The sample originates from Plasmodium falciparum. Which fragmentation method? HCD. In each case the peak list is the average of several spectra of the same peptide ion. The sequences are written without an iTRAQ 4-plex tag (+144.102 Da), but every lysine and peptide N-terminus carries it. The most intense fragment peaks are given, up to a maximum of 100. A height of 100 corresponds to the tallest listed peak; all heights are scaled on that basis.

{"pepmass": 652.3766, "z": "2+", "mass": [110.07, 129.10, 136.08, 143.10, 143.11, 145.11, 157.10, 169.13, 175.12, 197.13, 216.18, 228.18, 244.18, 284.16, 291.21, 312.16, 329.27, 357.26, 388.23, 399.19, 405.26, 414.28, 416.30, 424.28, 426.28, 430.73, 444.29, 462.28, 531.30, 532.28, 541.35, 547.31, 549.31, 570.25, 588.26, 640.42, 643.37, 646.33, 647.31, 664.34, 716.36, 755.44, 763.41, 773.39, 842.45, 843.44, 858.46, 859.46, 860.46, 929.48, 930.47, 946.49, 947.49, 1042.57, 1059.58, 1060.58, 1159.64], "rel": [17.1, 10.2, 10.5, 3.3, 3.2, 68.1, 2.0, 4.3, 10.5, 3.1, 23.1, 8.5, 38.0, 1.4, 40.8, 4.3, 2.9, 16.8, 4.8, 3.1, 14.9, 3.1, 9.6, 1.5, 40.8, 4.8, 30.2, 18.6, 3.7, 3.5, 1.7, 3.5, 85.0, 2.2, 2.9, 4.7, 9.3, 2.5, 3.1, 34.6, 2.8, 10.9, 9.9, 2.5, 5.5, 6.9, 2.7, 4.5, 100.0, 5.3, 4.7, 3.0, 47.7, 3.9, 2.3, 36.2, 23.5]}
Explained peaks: 291.21 is y1+, 405.26 is y2+, 462.28 is y3+, 549.31 is y4+, 664.34 is y5+, 763.41 is y6+, 860.46 is y7+, 430.73 is y7++, 947.49 is y8+, 1060.58 is y9+, 244.18 is b1+, 357.26 is b2+, 444.29 is b3+, 541.35 is b4+, 640.42 is b5+, 755.44 is b6+, 388.23 is y2-NH3+, 531.30 is y4-H2O+, 532.28 is y4-NH3+, 646.33 is y5-H2O+, 647.31 is y5-NH3+, 843.44 is y7-NH3+, 929.48 is y8-H2O+, 930.47 is y8-NH3+, 1042.57 is y9-H2O+, 426.28 is b3-H2O+, 216.18 is a1+, 329.27 is a2+, 416.30 is a3+, 643.37 is prec-H2O++, 169.13 is int(PV-CO), 197.13 is int(PV), 284.16 is int(SPV), 312.16 is int(PVD), 399.19 is int(SPVD), 570.25 is int(PVDSGN), 145.11 is tag ion
First choice: VLSPVDSGNK
ID confidence: 0.99
Calculated mass: 1302.7387 Da | Cleavages seen: 9 of 9 | Order not fixed by the main ion series: none